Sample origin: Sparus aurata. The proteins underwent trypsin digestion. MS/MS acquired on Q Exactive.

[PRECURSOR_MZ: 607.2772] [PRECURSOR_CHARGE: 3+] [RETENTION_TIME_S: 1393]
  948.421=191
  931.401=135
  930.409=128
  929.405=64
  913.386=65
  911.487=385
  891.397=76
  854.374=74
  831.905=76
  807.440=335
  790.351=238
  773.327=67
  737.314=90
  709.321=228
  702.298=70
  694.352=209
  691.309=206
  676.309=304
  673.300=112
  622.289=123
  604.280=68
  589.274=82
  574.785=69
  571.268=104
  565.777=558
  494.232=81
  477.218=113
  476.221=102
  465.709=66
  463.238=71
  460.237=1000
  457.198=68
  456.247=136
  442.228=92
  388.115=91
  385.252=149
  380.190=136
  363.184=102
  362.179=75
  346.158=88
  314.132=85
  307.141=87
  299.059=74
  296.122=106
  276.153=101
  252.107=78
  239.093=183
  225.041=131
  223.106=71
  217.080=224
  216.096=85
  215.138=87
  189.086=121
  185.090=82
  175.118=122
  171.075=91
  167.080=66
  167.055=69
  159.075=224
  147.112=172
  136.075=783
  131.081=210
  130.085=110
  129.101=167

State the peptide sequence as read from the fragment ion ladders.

The neutral mass of the precursor (m/z 607.2772, 3+) is 1818.810 Da.

The y ladder begins at 19.018 (water plus a proton) and is read from the C-terminus:
y1 147.112: +128.094 = K
y2 276.153: +129.041 = E
y3 363.184: +87.031 = S
y4 460.237: +97.053 = P
y5 589.274: +129.037 = E
y6 676.309: +87.035 = S
y7 790.351: +114.042 = N
y8 891.397: +101.046 = T
y9 948.421: +57.024 = G
End of the y ladder to MH+: 871.40 = an unresolved gap

b ions, from the N-terminus, starting at a proton (1.007):
b ion 380.190: +379.183 = an unresolved gap
b ion 494.232: +114.042 = N
b ion 622.289: +128.057 = Q
b ion 709.321: +87.032 = S
b ion 929.405: +220.084 = a gap (could be G + Y, in either order)

b 709.321 plus y 948.421 differs from the neutral mass plus two protons by 163.08 = Y

So far the sequence reads [gap 379.183]NQSYGTNSEPSEK, with masses in place of the unread parts.

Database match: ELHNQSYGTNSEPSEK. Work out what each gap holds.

ELH accounts for the 379.183 gap (calc. 379.186).
The whole peptide comes to 1818.802 Da, against 1818.810 measured.

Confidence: confident, 99%
Assigned peaks: y1+ 147.112; y2+ 276.153; y3+ 363.184; y4+ 460.237; y5+ 589.274; y6+ 676.309; y7+ 790.351; y8+ 891.397; y9+ 948.421; b3+ 380.190; b4+ 494.232; b5+ 622.289; b6+ 709.321; b8+ 929.405; y1-H2O+ 129.101; y1-NH3+ 130.085; y3-NH3+ 346.158; y4-H2O+ 442.228; y5-H2O+ 571.268; y7-NH3+ 773.327; y9-H2O+ 930.409; y9-NH3+ 931.401; y9-H2O++ 465.709; b3-H2O+ 362.179; b4-H2O+ 476.221; b5-H2O+ 604.280; b6-H2O+ 691.309; b7-H2O+ 854.374; a2+ 215.138; internal GT-CO 131.081; internal GT 159.075; internal PS-H2O 167.080; internal PS 185.090; internal SE-CO 189.086; internal QS 216.096; internal SE 217.080; internal HN 252.107; internal SEP-H2O 296.122; internal SEP 314.132; Y immonium 136.075